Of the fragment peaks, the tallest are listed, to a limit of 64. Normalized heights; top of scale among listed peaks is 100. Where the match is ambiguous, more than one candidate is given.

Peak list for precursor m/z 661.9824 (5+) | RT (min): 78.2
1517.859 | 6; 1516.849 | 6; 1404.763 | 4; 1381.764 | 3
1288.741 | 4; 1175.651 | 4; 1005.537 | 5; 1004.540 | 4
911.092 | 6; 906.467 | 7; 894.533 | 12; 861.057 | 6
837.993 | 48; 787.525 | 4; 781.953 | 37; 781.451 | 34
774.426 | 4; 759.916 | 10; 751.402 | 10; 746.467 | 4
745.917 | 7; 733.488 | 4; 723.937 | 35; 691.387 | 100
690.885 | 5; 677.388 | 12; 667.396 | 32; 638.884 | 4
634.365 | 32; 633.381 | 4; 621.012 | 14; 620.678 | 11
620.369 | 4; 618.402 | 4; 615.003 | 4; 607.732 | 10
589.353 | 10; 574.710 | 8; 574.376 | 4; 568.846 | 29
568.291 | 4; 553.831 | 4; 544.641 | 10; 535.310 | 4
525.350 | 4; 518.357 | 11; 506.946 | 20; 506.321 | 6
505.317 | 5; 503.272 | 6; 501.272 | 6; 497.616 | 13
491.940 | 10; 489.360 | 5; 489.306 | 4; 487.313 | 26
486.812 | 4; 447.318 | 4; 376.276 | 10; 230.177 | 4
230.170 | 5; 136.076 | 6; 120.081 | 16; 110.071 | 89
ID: [+229.1629]-TK[+229.1629]VADYMNHLIDIGVAGFRLDAAK[+229.1629]
Match probability: 0.90
Not ruled out: nothing close
Modifications: a TMT 6/10/11-plex tag on the N-terminus, a TMT 6/10/11-plex tag on K2 and a TMT 6/10/11-plex tag on K24
Calculated mass: 3304.8574 Da
Cleavages seen: 17 of 23
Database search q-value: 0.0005
Observed mass: 3304.876 Da
Annotated peaks:
imm. H	110.07
imm. F	120.08
imm. Y	136.08
cleaved tag	230.17
y1+	376.28
y2+	447.32
b5++	487.31
b9+++	506.95
y3+	518.36
b10+++	544.64
y8++	553.83
b6++	568.85
y9++	589.35
b12+++	620.68
b12+++ isotope	621.01
y4+	633.38
b7++	634.37
y10++	638.88
y11++	667.40
b14+++	677.39
b8++	691.39
y12++	723.94
y5+	746.47
b9-NH3++	751.40
b9++	759.92
y13++	781.45
y13++ isotope	781.95
y14++	837.99
y15++	894.53
b8+	1381.76

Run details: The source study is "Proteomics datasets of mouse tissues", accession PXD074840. The sample is from Mus musculus. Tissue-resolved proteome and N-glycoproteome atlas of adult male and female C57BL/6N mice across many tissues. Each tissue was analysed as a TMT 11-plex set of five males and five females plus a pooled reference. Digestion was done with trypsin. Acquired on Orbitrap Exploris 240 with HCD.